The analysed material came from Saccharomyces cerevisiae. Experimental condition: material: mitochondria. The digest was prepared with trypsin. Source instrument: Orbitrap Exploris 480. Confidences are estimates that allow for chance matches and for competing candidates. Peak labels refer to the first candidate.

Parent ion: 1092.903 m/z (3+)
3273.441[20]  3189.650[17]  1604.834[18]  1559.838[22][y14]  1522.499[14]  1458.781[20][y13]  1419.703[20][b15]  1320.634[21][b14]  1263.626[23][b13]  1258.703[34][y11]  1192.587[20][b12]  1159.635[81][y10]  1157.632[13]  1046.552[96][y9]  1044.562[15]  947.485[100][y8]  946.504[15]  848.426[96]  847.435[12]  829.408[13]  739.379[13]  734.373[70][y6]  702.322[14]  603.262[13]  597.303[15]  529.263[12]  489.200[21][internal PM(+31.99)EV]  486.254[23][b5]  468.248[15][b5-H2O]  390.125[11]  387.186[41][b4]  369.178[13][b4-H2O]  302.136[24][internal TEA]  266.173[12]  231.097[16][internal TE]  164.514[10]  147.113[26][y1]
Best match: ESGIVSTGNTFVAGVGAGITEAVLVVNPM(+31.99)EVVK
Confidence: 35%